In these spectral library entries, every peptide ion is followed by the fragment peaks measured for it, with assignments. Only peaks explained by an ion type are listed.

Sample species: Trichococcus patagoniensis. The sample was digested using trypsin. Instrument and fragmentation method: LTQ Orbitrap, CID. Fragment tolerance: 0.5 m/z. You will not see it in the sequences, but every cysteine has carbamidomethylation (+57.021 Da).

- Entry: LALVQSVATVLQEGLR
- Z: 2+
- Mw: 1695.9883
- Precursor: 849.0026
986.5: 100 <y9>
715.4: 98 <y6>
602.4: 42 <y5>
915.6: 40 <y8>
1172.6: 38 <y11>
982.3: 33 <b10>
1300.6: 31 <y12>
711.3: 28 <b7>
782.2: 27 <b8>
474.3: 25 <y4>
1085.5: 25 <y10>
814.4: 22 <y7>
1223.6: 18 <b12>
865.5: 17 <b9-H2O>
345.3: 15 <y3>
883.2: 14 <b9>
1409.5: 13 <b14>
968.5: 12 <y9-H2O>
612.3: 11 <b6>
839.7: 10 <parent-H2O++>
1282.5: 9 <y12-H2O>
525.3: 6 <b5>
792.4: 3 <y15++>
1399.6: 3 <y13>
369.1: 3 <a4>
697.3: 3 <y6-H2O>
Assignment confidence: 99%

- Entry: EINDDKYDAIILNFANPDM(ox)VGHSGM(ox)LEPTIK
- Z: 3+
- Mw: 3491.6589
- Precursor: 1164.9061
822.5: 100 <y15++>
1518.6: 78 <b27++>
1453.6: 74 <b26++ or y26++>
1122.1: 72 <y30+++>
1251.1: 62 <y23++>
1045.3: 61 <y19++>
1509.3: 53 <b27-H2O++>
1664.6: 48 <b14 or b30-H2O++>
1643.8: 47 <y15>
1308.2: 43 <y24++>
1101.9: 42 <y20++>
458.2: 33 <y4>
879.3: 29 <y16++>
1177.3: 27 <b10>
904.3: 25 <y8>
988.6: 25 <y18++>
1290.6: 23 <b11>
1284.7: 18 <y12>
1735.8: 13 <b15>
1644.9: 13 <y15 isotope>
Assignment confidence: 99%